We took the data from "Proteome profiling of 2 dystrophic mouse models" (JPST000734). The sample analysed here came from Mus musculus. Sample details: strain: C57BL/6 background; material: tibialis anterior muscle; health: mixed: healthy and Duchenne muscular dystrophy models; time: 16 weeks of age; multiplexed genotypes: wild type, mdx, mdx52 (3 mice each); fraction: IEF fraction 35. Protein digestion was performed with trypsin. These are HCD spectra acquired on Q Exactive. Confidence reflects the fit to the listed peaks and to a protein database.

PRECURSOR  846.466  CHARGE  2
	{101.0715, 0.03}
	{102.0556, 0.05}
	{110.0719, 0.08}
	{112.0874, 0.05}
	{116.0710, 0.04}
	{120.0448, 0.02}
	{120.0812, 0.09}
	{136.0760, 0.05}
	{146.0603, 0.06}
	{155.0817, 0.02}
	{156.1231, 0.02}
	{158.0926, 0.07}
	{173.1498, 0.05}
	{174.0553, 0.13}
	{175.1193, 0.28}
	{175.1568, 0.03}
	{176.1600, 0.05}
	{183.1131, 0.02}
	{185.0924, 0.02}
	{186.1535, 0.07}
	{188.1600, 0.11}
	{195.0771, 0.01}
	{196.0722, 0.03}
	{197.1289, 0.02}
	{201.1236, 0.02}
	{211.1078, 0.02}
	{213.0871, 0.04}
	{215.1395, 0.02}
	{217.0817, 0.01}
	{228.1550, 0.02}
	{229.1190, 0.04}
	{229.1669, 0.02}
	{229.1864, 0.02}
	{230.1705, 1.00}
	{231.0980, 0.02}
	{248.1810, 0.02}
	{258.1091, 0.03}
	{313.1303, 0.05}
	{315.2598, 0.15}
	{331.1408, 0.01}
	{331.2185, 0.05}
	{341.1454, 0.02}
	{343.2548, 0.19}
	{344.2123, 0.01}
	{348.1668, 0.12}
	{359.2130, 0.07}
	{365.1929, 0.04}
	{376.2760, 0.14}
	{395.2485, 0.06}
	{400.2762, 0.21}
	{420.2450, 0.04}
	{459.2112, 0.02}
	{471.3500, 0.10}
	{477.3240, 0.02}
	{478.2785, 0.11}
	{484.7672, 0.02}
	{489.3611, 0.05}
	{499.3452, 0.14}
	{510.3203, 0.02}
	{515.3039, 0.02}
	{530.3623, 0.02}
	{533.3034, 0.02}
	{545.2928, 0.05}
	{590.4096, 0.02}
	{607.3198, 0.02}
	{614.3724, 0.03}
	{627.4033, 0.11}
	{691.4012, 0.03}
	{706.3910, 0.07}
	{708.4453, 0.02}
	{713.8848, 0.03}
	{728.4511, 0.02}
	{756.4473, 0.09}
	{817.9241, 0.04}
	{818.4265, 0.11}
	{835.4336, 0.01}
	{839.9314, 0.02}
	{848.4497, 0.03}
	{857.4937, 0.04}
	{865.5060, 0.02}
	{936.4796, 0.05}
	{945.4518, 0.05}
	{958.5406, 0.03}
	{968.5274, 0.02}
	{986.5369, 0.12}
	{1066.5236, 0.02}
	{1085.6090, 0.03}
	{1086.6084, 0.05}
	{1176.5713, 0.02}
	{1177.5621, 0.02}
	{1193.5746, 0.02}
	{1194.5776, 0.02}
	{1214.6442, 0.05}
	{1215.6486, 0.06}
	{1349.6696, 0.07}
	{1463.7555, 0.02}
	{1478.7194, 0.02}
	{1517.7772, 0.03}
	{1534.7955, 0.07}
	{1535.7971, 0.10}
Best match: (tmt)-LGVQETEVEIW(kyn)R
Match probability: 0.90
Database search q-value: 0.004
Protein match: EH domain-binding protein 1-like protein 1 (Ehbp1l1, Q99MS7)
Organism: Mus musculus
Order not fixed by the main ion series: none
Assignments: 101.0715 (Q immonium), 102.0556 (E immonium), 112.0874 (R-NH3 immonium), 158.0926 (y_1-NH3), 175.1193 (y_1), 230.1705 (cleaved tag), 315.2598 (a_1), 343.2548 (b_1), 348.1668 (y_2-NH3), 365.1929 (y_2), 400.2762 (b_2), 459.2112 (int(ETEV)), 471.3500 (a_3), 478.2785 (y_3), 499.3452 (b_3), 607.3198 (y_4), 627.4033 (b_4), 706.3910 (y_5), 728.4511 (a_5), 756.4473 (b_5), 835.4336 (y_6), 857.4937 (b_6), 936.4796 (y_7), 958.5406 (a_7), 968.5274 (b_7-H2O), 986.5369 (b_7), 1085.6090 (b_8), 1193.5746 (y_9), 1194.5776 (y_9 M+1), 1214.6442 (b_9), 1215.6486 (b_9 M+1), 1349.6696 (y_11)